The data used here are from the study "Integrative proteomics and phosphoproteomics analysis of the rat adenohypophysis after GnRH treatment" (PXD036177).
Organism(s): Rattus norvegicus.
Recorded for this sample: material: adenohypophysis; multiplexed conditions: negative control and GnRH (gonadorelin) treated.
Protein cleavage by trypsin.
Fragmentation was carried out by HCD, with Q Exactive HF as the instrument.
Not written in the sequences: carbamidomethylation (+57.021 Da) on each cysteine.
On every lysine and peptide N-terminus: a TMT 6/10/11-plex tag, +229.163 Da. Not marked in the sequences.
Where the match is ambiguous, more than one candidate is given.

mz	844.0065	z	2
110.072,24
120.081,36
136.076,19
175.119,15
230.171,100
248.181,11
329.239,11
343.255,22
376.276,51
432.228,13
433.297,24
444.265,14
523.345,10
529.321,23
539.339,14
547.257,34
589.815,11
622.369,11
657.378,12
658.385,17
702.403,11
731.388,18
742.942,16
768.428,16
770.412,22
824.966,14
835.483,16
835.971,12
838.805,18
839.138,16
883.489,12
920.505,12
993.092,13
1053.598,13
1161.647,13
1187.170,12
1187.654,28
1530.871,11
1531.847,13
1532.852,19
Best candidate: VDAIGLEIVDGK - 90%
Modified residues: only the fixed ones; Calculated mass: 1685.9969 Da; Precursor error: +0.9 ppm; Explained intensity: 26%; Bond coverage: 4 of 11; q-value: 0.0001; Order taken from the database: A3-D10
Peaks accounted for: 376.276 y1, 433.297 y2, 329.239 b1, 444.265 b2, 230.171 intact tag
Probable co-eluting peptide: SDDALLKNYGLLSCFK (3+, m/z 844.48): 432.228 b2, 523.345 y2, 547.257 b3, 770.412 y4, 883.489 y5, 1053.598 y7